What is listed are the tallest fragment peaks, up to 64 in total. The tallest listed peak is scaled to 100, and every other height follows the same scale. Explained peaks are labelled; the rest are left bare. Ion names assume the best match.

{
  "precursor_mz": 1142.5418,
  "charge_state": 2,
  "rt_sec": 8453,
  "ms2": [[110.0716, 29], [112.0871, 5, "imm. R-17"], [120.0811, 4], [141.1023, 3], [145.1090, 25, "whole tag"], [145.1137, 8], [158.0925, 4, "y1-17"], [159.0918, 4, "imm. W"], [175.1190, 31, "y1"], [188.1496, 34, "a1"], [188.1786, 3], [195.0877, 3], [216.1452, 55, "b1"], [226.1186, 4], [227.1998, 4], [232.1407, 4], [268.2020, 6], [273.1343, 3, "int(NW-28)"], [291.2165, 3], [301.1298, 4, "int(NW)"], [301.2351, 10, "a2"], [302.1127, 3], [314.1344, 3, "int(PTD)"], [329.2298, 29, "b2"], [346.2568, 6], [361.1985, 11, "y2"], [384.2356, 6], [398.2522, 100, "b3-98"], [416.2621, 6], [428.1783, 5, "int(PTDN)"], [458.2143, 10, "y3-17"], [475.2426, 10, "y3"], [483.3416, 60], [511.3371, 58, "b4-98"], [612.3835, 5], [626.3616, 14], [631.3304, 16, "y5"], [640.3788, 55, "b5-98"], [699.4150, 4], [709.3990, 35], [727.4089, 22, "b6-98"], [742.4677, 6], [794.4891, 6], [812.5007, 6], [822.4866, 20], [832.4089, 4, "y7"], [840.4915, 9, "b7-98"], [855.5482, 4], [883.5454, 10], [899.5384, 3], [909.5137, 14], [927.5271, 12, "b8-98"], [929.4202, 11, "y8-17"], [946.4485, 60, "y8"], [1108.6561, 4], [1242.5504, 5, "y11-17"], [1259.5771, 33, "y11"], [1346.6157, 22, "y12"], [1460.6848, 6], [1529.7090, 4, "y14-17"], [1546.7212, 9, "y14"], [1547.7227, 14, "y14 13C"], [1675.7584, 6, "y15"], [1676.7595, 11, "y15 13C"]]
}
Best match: [iTRAQ4plex]-ALS[Phospho]IESLSPTDNSNGVNWR
Estimated confidence: 99%
Next best: n/a
Precursor error: +1.6 ppm | Share of listed intensity explained: 71% | Cleavages seen: 12 of 18 | From protein: StAR-related lipid transfer protein 13 (Stard13, Q923Q2)

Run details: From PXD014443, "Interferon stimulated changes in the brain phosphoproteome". Organism(s): Mus musculus. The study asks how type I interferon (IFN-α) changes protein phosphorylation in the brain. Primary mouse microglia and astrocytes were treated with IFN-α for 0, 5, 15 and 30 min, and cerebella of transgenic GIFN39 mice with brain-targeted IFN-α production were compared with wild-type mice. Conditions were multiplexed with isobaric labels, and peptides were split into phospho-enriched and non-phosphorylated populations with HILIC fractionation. Protease for the digest: trypsin. MS instrument: Q Exactive.